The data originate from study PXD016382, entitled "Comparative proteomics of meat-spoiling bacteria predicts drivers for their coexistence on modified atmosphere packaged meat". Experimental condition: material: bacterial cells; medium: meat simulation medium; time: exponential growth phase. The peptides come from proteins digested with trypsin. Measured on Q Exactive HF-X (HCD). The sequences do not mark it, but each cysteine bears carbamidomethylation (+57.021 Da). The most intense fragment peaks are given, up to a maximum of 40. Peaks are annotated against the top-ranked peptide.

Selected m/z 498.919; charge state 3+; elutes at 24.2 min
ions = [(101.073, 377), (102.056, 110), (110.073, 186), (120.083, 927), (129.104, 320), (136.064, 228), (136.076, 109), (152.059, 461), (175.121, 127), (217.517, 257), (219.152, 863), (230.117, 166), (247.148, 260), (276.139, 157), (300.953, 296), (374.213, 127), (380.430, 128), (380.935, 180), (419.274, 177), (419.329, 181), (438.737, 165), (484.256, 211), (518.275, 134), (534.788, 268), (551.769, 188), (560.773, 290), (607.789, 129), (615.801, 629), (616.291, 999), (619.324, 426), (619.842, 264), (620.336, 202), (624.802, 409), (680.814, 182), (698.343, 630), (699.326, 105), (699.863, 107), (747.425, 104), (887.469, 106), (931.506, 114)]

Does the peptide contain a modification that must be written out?
No, none.

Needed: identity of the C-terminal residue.
That is arginine (R).

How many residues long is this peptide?
It contains 12 residues.

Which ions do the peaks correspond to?
m/z 175.121: y1 +R
m/z 518.275: y4 +NQT
m/z 619.324: y5 +T
m/z 747.425: y6 +K
m/z 374.213: y6++
m/z 438.737: y7++ +E
m/z 560.773: y9++ +ED
m/z 624.802: y10++ +Q
m/z 698.343: y11++ +F
m/z 247.148: b2 +VF
m/z 551.769: y9-H2O++
m/z 615.801: y10-H2O++
m/z 616.291: y10-NH3++
m/z 219.152: a2
m/z 230.117: internal-QT
m/z 276.139: internal-FQ
m/z 101.073: imm. Q
m/z 102.056: imm. E
m/z 120.083: imm. F

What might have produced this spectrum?
VFQEDEKTNQTR - near certain

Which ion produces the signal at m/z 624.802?
The signal at m/z 624.802 is annotated y10++: the last 10 residues (QEDEKTNQTR), charge 2+.

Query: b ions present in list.
b2.

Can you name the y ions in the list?
y1, y4, y5, y6, y7, y9, y10 and y11.